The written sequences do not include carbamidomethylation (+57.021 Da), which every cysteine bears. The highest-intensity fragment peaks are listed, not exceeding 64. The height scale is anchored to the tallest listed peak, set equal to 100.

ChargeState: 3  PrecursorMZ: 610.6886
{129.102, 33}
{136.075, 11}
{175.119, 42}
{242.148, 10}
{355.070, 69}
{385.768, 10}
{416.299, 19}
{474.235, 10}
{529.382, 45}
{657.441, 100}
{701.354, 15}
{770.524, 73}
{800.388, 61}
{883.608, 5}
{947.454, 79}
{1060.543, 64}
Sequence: TIRQDGEFLIQLIKR
Confidence: confident
Could also be: -
Modified residues: none
Formula: C82H140N24O23
Monoisotopic mass: 1829.0523 Da
Precursor error: -4.6 ppm
Share of listed intensity explained: 80%
Bond coverage: 7 of 14
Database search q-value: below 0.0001
Protein's organism: Pseudomonas putida
Neutral mass: 1829.044 Da
Peak assignments: 175.119 -> y1; 242.148 -> int(IQ); 385.768 -> y6^2+; 416.299 -> y3; 474.235 -> b8^2+; 529.382 -> y4; 657.441 -> y5; 770.524 -> y6; 800.388 -> b7; 883.608 -> y7; 947.454 -> b8; 1060.543 -> b9

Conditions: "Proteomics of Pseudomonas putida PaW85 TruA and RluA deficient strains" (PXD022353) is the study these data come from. Source species: Pseudomonas putida KT2440. The sample: strain: PaW85 (KT2440 isogenic); material: whole cells; genotype: wild type; medium: M9 glucose + casamino acids; time: mid-log phase. The protease here was trypsin. The instrument in this experiment was LTQ Orbitrap XL.